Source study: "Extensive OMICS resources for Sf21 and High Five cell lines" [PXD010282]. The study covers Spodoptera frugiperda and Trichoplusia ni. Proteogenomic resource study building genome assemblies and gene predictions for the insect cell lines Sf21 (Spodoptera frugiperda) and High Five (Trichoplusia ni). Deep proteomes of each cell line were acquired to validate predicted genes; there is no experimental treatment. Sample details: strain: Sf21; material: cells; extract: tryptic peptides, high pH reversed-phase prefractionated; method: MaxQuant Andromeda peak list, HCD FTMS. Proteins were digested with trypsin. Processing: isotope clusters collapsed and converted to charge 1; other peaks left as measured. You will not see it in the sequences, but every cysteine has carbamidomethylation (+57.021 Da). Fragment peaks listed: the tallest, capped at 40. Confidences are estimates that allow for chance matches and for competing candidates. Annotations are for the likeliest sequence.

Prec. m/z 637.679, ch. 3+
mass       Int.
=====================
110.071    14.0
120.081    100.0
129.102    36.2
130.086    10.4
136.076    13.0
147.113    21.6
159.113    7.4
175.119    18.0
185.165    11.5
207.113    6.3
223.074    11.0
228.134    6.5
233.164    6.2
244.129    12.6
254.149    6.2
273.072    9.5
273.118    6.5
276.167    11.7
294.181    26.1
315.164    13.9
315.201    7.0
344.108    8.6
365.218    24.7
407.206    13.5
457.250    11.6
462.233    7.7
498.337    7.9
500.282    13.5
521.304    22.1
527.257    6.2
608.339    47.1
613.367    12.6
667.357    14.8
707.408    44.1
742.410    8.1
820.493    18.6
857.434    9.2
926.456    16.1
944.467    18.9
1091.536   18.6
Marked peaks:
147.113  y1
294.181  y2
365.218  y3
521.304  y5
608.339  y6
707.408  y7
820.493  y8
315.201  b3
500.282  b6
613.367  b7
742.410  b8
857.434  b9
944.467  b10
1091.536  b11
129.102  y1-18
130.086  y1-17
926.456  b10-18
228.134  GVA internal
244.129  VSG internal
273.118  SGGA internal
315.164  SGVA internal
120.081  imm(F)
Top hit: KVSGGALEDSFLVSGVAFK (confident)
Elemental formula: C87H139N21O27 | Calculated mass: 1910.0149 Da | Share of listed intensity explained: 73% | Bond coverage: 13 of 18 | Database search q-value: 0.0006 | Precursor neutral mass: 1910.015 Da | Order not shown by the fragments: K1-S3, G4-A6, G15-V16